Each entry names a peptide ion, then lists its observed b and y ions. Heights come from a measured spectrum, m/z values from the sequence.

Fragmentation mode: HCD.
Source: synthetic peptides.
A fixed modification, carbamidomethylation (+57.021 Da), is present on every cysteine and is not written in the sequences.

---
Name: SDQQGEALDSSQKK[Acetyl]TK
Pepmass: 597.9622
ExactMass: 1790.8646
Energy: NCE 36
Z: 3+
mz: [147.113, 203.066, 248.160, 331.125, 381.229, 418.266, 424.745, 459.183, 482.259, 538.801, 546.361, 574.320, 638.841, 667.352, 674.420, 731.381, 761.452, 795.410, 848.484, 963.511, 1076.595, 1147.632, 1276.674, 1333.696]
intensity: [170, 600, 270, 290, 60, 450, 440, 30, 480, 430, 320, 730, 180, 890, 160, 110, 320, 50, 670, 1000, 330, 190, 30, 70]
ion: ["y1", "b2", "y2", "b3", "y6^2", "y3", "y7^2", "b4", "y8^2", "y9^2", "y4", "y10^2", "y11^2", "y12^2", "y5", "y13^2", "y6", "y14^2", "y7", "y8", "y9", "y10", "y11", "y12"]

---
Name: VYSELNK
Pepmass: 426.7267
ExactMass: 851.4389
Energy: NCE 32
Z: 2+
mz: [147.113, 261.156, 263.139, 374.240, 503.282, 590.314, 753.378]
intensity: [100, 560, 100, 340, 90, 1000, 470]
ion: ["y1", "y2", "b2", "y3", "y4", "y5", "y6"]

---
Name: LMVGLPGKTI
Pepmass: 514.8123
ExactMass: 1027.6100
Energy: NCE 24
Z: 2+
mz: [132.102, 233.150, 245.132, 344.200, 392.750, 401.222, 418.266, 449.265, 458.270, 514.306, 515.319, 628.403, 685.424, 784.493, 796.475, 897.523, 915.533]
intensity: [40, 50, 430, 90, 70, 90, 10, 30, 10, 320, 1000, 50, 290, 500, 20, 60, 50]
ion: ["y1", "y2", "b2", "b3", "y8^2", "b4", "y4", "b9^2", "y9^2", "b5", "y5", "y6", "y7", "y8", "b8", "b9", "y9"]

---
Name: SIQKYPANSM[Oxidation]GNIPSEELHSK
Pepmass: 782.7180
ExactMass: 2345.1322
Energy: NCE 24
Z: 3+
mz: [201.123, 234.145, 329.182, 371.204, 457.277, 463.733, 484.288, 495.256, 520.275, 568.774, 597.285, 605.807, 613.330, 620.340, 654.306, 679.324, 710.848, 722.840, 742.373, 788.430, 829.405, 863.907, 902.473, 926.458, 945.439, 989.505, 1009.486, 1039.542, 1057.005, 1073.515, 1136.541, 1153.585, 1193.562, 1210.606, 1307.605, 1420.689]
intensity: [62, 38, 75, 50, 50, 312, 25, 12, 25, 12, 25, 25, 25, 162, 150, 25, 387, 38, 25, 25, 50, 137, 38, 1000, 62, 12, 62, 62, 25, 50, 25, 12, 12, 50, 25, 50]
ion: ["b2", "y2", "b3", "y3", "b4", "y8^2", "y4", "b9^2", "y9^2", "b10^2", "b11^2", "y11^2", "y5", "b5", "b12^2", "y12^2", "b13^2", "y13^2", "y6", "b7", "y7", "y16^2", "b8", "y8", "y17^2", "b9", "y18^2", "y9", "b19^2", "y19^2", "b10", "y10", "b11", "y11", "b12", "b13"]

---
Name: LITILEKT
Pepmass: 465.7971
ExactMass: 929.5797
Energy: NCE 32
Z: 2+
mz: [120.066, 227.175, 248.160, 328.223, 377.203, 406.268, 441.307, 490.287, 603.371, 704.419, 817.503]
intensity: [90, 530, 610, 490, 300, 10, 50, 530, 220, 1000, 100]
ion: ["y1", "b2", "y2", "b3", "y3", "b7^2", "b4", "y4", "y5", "y6", "y7"]

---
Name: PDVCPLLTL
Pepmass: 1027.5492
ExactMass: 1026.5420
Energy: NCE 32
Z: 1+
mz: [213.087, 233.150, 312.155, 346.234, 472.186, 556.370, 569.239, 682.323, 716.401, 795.407, 896.455]
intensity: [310, 50, 540, 70, 1000, 470, 290, 540, 90, 280, 100]
ion: ["b2", "y2", "b3", "y3", "b4", "y5", "b5", "b6", "y6", "b7", "b8"]

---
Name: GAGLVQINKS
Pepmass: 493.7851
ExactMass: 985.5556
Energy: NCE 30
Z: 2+
mz: [106.050, 129.066, 186.087, 234.145, 299.171, 344.703, 348.188, 398.240, 461.272, 589.330, 688.399, 801.483, 858.504]
intensity: [50, 290, 490, 240, 530, 80, 490, 270, 450, 640, 1000, 90, 430]
ion: ["y1", "b2", "b3", "y2", "b4", "y6^2", "y3", "b5", "y4", "y5", "y6", "y7", "y8"]

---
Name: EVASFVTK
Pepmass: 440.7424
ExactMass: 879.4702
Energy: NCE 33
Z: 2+
mz: [147.113, 229.118, 247.652, 248.160, 347.229, 494.297, 581.329, 652.366, 751.435]
intensity: [180, 110, 40, 840, 360, 440, 650, 1000, 40]
ion: ["y1", "b2", "y4^2", "y2", "y3", "y4", "y5", "y6", "y7"]

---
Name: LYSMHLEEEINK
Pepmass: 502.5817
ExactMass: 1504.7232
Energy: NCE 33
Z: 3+
mz: [147.113, 261.156, 277.155, 364.187, 374.240, 503.282, 506.259, 571.779, 615.295, 696.827, 745.370, 761.368, 874.452, 1003.455, 1011.511, 1132.498, 1142.551]
intensity: [250, 560, 120, 20, 150, 150, 1000, 190, 820, 630, 10, 390, 460, 10, 190, 100, 30]
ion: ["y1", "y2", "b2", "b3", "y3", "y4", "y8^2", "y9^2", "y10^2", "y11^2", "b6", "y6", "y7", "b8", "y8", "b9", "y9"]

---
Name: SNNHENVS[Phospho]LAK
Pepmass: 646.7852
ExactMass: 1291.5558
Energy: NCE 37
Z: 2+
mz: [147.113, 202.082, 218.150, 453.184, 582.227, 696.270, 795.338, 977.445]
intensity: [1000, 390, 630, 170, 300, 340, 210, 260]
ion: ["y1", "b2", "y2", "b4", "b5", "b6", "b7", "y8"]

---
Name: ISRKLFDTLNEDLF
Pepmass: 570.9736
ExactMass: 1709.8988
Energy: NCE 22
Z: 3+
mz: [166.086, 279.170, 537.819, 594.840, 659.362, 716.875, 755.899, 773.417]
intensity: [650, 60, 40, 60, 80, 1000, 20, 960]
ion: ["y1", "y2", "b9^2", "b10^2", "b11^2", "b12^2", "y12^2", "b13^2"]

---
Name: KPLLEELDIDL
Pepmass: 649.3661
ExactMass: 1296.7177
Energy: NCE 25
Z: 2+
mz: [132.102, 226.155, 247.129, 339.239, 360.213, 452.323, 469.763, 475.240, 526.305, 581.366, 583.819, 588.324, 710.408, 717.367, 823.492, 846.409, 938.519, 1051.603, 1166.630]
intensity: [260, 30, 1000, 40, 80, 100, 200, 30, 120, 90, 730, 20, 60, 10, 140, 10, 460, 600, 280]
ion: ["y1", "b2", "y2", "b3", "y3", "b4", "b8^2", "y4", "b9^2", "b5", "b10^2", "y5", "b6", "y6", "b7", "y7", "b8", "b9", "b10"]